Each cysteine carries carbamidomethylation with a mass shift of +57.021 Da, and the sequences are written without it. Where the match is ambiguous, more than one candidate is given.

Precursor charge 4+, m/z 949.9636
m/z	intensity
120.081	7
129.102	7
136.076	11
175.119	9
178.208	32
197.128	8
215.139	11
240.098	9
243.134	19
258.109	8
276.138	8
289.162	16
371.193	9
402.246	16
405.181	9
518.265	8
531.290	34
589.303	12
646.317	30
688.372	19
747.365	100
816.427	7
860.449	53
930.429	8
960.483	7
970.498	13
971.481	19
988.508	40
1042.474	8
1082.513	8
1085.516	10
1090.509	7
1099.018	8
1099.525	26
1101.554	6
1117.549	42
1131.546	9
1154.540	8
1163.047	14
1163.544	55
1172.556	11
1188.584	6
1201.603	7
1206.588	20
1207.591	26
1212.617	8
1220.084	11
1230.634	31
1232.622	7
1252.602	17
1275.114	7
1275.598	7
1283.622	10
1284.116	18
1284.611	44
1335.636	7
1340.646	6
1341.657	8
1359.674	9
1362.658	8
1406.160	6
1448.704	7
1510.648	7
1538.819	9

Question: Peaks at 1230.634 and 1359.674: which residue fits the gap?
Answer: That is a gap of 129.040, so it matches glutamate (E) (residue mass 129.043).

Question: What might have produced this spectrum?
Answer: M(ox)KELAVQSGNGTYSDADRGSIQIEIEQLTDEINR
Confidence: 99%

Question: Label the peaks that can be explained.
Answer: {"imm. Y": 136.076, "y1": 175.119, "LT-H2O internal": 197.128, "LT internal": 215.139, "EQ-H2O internal": 240.098, "EL internal": 243.134, "EQ internal": 258.109, "b2": 276.138, "y2": 289.162, "QIE internal": 371.193, "y3": 402.246, "b3": 405.181, "b4": 518.265, "y4": 531.290, "b5": 589.303, "y5": 646.317, "b6": 688.372, "y6": 747.365, "b7": 816.427, "y7": 860.449, "b9": 960.483, "y8-H2O": 970.498, "y8-NH3": 971.481, "y8": 988.508, "b20++": 1042.474, "b21-NH3++": 1090.509, "b21++": 1099.018, "y9": 1117.549, "b11": 1131.546, "b22-NH3++": 1154.540, "b22++": 1163.047, "y21++": 1201.603, "y10-H2O": 1212.617, "y10": 1230.634, "b24-H2O++": 1275.114, "b24-NH3++": 1275.598, "b24++": 1284.116, "b24++ M+1": 1284.611, "b25++": 1340.646, "y11-H2O": 1341.657, "y11": 1359.674}

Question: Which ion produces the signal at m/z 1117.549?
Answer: The peak at m/z 1117.549 is the ion y9, which here means the last 9 residues (EQLTDEINR), charge 1+.